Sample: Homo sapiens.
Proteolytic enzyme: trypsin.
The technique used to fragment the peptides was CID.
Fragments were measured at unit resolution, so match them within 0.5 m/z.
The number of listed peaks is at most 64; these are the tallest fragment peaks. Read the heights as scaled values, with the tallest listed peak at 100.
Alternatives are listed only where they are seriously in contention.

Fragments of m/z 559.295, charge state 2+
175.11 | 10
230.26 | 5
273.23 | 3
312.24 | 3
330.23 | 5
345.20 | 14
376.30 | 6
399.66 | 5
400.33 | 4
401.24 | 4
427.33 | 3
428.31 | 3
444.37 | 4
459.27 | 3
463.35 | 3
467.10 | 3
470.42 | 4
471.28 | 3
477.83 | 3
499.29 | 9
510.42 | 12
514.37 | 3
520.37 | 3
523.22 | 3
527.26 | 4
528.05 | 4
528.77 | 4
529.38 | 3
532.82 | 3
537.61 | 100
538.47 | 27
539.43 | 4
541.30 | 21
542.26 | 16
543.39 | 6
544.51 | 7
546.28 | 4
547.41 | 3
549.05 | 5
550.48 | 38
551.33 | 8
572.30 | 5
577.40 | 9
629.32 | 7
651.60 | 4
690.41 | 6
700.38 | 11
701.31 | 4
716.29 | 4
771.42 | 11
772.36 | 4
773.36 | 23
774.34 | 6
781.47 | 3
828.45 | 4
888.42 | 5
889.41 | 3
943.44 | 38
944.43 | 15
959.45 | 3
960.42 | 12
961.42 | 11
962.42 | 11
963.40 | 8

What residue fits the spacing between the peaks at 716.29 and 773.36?
Spacing 57.07 -> glycine (G), residue mass 57.02.

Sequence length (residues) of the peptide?
It contains 10 residues.

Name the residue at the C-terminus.
R (arginine).

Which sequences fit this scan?
[TMT6plex]-DGGLGAAGDR
Confidence: 99%
Other candidates: n/a

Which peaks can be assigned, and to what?
ion	m/z
y1	175.11
b1	345.20
y4-NH3	401.24
b3	459.27
y6	546.28
precursor-H2O++	550.48
b4	572.30
b5	629.32
b6	700.38
b6 M+1	701.31
y8	716.29
b7	771.42
b7 M+1	772.36
y9	773.36
y9 M+1	774.34
b8	828.45
b9	943.44
b9 M+1	944.43

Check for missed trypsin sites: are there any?
No missed sites.

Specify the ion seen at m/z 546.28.
The peak at m/z 546.28 is the ion y6, which here means the last 6 residues (GAAGDR), charge 1+.

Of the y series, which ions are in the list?
y1, y6, y8 and y9.

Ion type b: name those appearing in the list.
b1, b3, b4, b5, b6, b7, b8 and b9.